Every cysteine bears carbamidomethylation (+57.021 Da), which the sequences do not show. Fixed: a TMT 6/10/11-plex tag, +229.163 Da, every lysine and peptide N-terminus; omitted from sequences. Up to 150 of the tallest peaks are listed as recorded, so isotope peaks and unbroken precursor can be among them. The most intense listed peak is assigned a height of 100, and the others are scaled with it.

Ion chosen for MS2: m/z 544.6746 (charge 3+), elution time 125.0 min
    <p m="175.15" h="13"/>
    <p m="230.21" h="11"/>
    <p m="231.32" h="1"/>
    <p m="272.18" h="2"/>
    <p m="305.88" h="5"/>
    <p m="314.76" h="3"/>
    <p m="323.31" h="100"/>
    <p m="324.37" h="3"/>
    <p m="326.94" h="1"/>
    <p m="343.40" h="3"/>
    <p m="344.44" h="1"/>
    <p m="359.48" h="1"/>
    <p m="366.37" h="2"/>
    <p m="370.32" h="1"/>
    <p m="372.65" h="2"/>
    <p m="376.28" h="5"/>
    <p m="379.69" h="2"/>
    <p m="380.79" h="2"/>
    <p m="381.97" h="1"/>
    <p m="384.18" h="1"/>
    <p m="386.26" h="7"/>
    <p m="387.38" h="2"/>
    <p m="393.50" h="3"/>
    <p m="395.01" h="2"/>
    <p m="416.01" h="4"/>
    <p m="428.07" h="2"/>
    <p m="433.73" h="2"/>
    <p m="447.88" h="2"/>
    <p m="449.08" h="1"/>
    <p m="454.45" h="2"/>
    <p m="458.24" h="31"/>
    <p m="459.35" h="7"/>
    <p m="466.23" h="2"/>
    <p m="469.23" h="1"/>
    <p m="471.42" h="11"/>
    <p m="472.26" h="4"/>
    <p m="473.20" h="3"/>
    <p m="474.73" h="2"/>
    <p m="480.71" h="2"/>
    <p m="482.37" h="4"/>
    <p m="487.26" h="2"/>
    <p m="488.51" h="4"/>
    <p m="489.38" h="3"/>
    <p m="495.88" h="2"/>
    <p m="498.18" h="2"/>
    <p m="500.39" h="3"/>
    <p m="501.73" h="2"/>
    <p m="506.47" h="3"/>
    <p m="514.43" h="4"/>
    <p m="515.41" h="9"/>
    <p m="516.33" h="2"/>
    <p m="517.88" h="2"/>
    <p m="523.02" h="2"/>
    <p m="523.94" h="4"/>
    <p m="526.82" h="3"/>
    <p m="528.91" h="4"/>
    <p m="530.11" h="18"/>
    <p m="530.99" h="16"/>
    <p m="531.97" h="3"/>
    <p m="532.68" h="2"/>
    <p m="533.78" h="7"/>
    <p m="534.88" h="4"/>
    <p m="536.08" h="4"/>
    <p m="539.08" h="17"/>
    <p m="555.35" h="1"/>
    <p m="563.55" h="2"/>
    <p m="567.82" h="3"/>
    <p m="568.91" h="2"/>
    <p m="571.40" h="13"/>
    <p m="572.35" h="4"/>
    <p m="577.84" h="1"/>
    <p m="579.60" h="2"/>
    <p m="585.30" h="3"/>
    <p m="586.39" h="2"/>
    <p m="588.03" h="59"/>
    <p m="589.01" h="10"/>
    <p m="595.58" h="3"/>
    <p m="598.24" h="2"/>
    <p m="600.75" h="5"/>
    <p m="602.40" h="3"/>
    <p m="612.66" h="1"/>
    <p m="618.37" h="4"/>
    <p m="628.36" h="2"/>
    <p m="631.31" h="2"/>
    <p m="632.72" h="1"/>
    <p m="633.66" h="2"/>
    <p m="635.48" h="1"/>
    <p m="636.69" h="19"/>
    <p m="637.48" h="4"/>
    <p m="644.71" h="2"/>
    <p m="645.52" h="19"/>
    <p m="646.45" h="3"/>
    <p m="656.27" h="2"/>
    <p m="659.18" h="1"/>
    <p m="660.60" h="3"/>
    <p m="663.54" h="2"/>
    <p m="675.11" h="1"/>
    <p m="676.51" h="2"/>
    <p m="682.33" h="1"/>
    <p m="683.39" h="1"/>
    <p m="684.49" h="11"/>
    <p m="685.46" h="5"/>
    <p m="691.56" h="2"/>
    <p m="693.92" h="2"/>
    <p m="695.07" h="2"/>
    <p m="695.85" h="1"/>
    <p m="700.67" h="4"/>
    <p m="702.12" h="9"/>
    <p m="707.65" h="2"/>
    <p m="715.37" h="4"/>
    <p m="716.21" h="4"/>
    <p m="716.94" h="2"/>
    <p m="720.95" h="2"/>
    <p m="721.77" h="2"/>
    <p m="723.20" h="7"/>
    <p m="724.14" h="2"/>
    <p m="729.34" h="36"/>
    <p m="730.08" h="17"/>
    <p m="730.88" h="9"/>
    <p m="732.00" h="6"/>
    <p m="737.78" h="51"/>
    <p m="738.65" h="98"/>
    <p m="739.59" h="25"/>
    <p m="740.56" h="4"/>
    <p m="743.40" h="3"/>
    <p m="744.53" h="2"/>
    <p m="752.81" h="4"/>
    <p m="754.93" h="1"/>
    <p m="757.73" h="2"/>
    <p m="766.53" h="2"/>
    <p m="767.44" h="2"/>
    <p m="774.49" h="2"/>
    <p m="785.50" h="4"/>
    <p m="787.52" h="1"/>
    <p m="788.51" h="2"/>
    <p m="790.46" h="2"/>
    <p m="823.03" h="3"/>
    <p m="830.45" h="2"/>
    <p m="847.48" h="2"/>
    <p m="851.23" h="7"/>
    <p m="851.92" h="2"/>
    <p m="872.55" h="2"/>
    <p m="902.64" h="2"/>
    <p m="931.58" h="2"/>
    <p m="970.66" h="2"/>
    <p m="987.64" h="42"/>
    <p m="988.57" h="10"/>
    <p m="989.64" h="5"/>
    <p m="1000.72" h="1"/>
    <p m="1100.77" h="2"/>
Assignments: 175.15 is y1, 323.31 is y3++, 458.24 is b2, 459.35 is b2 13C, 514.43 is y2-H2O, 515.41 is y2-NH3, 516.33 is y2-NH3 13C, 539.08 is p-H2O+++, 571.40 is b3, 572.35 is b3 13C, 588.03 is y8++, 645.52 is y3, 646.45 is y3 13C, 684.49 is b4, 685.46 is b4 13C, 729.34 is b9++, 785.50 is b5, 847.48 is y5, 987.64 is b7, 988.57 is b7 13C
Possible identities:
  LDLITSDLKR, high
Share of listed intensity explained: 40%; Bond coverage: 6 of 9; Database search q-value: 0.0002; Source protein: Microtubule-actin cross-linking factor 1, isoforms 1/2/3/4/5 (MACF1, Q9UPN3)

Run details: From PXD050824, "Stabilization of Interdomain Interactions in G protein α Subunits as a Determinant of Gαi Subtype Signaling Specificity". The sample is from Homo sapiens. Proteins were cut into peptides with trypsin. Instrument = Orbitrap Fusion; fragmentation = CID. Fragments were measured at unit resolution, so match them within 0.5 m/z.